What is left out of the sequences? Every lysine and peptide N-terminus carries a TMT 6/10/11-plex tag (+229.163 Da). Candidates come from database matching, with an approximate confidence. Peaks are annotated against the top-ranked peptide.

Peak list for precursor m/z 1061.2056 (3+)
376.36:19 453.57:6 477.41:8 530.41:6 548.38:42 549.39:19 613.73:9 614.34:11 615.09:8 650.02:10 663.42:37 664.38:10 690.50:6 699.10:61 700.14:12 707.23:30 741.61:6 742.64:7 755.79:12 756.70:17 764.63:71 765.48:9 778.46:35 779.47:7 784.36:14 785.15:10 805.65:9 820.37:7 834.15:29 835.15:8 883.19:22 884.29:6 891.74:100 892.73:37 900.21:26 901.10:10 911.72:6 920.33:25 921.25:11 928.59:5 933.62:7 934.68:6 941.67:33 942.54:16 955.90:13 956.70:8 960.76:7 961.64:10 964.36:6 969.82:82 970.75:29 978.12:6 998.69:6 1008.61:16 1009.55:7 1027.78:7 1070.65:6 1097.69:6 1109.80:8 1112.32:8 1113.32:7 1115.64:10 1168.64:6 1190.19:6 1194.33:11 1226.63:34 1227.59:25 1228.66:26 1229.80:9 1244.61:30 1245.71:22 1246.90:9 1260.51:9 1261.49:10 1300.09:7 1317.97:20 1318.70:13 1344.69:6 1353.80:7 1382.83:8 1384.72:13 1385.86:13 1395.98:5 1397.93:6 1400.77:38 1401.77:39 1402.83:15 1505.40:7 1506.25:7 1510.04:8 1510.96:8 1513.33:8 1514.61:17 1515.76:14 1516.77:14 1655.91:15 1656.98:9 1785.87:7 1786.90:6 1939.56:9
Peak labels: [(376.36, "y1 +K"), (477.41, "y2 +T"), (548.38, "y3 +A"), (663.42, "y4 +D"), (778.46, "y5 +D"), (941.67, "y6 +Y"), (1244.61, "y8 +W[+15.9949]T"), (1400.77, "y10 +GV"), (1785.87, "y14"), (805.65, "b3 +AFK"), (933.62, "b4 +Q"), (699.10, "b8++"), (1510.96, "b9 +N"), (784.36, "b10++ +G"), (834.15, "b11++ +V"), (891.74, "b12++ +D"), (920.33, "b13++ +G"), (969.82, "b14++ +V"), (1070.65, "b15++ +W[+15.9949]"), (1260.51, "b18++ +TYD"), (1317.97, "b19++ +D"), (530.41, "y3-H2O"), (1226.63, "y8-H2O"), (549.39, "y3 iso1"), (664.38, "y4 iso1"), (779.47, "y5 iso1"), (934.68, "b4 iso1"), (942.54, "y6 iso1"), (1245.71, "y8 iso1"), (1401.77, "y10 iso1"), (1786.90, "y14 iso1")]
Call: AFKQYANDNGVDGVW[+15.9949]TYDDATK
ID confidence: fair, 75%
Measured neutral mass: 3180.595 Da

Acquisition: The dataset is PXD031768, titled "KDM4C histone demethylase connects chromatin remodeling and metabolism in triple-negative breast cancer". Material from Homo sapiens was analysed. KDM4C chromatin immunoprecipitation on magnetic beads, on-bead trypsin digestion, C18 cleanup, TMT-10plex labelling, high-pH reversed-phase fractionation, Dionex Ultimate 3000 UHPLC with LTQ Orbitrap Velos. Experimental condition: extract: KDM4C chromatin immunoprecipitation (RIME). Enzyme: trypsin. These are CID spectra acquired on LTQ Orbitrap Velos. Fragment masses are of low resolution, good to about 0.5 m/z.